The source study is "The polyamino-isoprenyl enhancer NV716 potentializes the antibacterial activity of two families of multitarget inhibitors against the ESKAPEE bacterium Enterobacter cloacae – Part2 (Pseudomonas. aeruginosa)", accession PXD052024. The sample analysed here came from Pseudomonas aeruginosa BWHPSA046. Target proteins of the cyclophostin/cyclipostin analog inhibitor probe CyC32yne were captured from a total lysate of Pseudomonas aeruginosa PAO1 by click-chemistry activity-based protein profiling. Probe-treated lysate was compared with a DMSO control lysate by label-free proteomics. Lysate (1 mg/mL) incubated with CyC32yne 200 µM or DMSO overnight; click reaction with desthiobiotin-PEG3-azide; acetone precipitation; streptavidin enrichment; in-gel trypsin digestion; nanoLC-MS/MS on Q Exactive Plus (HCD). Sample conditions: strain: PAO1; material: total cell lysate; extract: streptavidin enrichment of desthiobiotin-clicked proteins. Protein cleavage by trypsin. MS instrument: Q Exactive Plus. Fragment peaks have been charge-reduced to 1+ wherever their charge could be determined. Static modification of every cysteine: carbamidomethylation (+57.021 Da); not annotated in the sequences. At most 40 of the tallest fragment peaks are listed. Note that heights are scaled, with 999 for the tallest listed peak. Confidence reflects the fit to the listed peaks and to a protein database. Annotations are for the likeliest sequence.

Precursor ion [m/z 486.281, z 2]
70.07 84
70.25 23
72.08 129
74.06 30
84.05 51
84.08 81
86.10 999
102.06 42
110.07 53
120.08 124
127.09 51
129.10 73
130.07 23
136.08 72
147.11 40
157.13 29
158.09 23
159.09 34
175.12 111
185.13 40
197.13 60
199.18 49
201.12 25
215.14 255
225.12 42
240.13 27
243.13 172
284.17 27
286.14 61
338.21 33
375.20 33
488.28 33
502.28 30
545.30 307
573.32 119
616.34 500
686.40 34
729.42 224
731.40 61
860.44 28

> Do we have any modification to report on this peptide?
No, there is none to report.

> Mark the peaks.
84.05  imm(E-H2O)
86.10  imm(L/I)
102.06  a1
157.13  int IA-CO
158.09  y1-NH3
175.12  y1
185.13  int IA
215.14  a2
225.12  b2-H2O
243.13  b2
338.21  b3-H2O
375.20  y3
488.28  y4
545.30  y5
616.34  y6
729.42  y7

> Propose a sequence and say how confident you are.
{"ELIAGLAER": "99%"}

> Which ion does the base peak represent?
m/z 86.10 is labelled imm(L/I), which refers to the immonium ion of leucine or isoleucine.

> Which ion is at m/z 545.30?
That peak, m/z 545.30, is y5: the last 5 residues (GLAER), charge 1+.

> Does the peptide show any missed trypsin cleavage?
Missed cleavages: none.